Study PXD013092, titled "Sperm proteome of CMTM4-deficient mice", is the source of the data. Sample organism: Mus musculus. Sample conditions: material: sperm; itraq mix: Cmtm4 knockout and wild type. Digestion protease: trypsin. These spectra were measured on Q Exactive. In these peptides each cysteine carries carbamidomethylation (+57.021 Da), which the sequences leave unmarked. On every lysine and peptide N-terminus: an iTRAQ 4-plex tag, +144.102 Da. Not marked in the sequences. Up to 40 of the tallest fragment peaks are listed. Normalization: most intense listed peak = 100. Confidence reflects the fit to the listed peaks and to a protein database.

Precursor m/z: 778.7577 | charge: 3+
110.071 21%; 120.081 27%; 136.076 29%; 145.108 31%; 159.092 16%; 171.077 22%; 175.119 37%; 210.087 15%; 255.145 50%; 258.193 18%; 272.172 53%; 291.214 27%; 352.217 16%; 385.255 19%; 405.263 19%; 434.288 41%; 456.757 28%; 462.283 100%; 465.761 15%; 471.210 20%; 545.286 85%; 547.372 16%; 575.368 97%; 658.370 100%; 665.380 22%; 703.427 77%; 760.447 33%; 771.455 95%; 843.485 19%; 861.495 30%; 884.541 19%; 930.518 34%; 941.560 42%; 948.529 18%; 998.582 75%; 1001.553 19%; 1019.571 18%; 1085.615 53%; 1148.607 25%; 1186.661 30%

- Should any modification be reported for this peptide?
  No, none.

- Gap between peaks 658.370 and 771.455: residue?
  Observed difference: 113.085. Matching residue: leucine or isoleucine (L/I). Residue mass: 113.084.

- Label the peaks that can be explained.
  175.119  y1
272.172  y2
385.255  y3
545.286  y4
658.370  y5
771.455  y6
884.541  y7
941.560  y8
998.582  y9
1085.615  y10
1186.661  y11
462.283  b3
575.368  b4
703.427  b5
760.447  b6
861.495  b7
948.529  b8
1019.571  b9
1148.607  b10
255.145  y2-17
843.485  b7-18
930.518  b8-18
1001.553  b9-18
434.288  a3
547.372  a4
120.081  immonium F
145.108  whole tag

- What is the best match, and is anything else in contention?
  - FGLLQGTSAETSGGLLICLPR [near certain, 99%]

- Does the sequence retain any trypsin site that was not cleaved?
  No missed sites.

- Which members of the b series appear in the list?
  b3, b4, b5, b6, b7, b8, b9 and b10.

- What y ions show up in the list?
  y1, y2, y3, y4, y5, y6, y7, y8, y9, y10 and y11.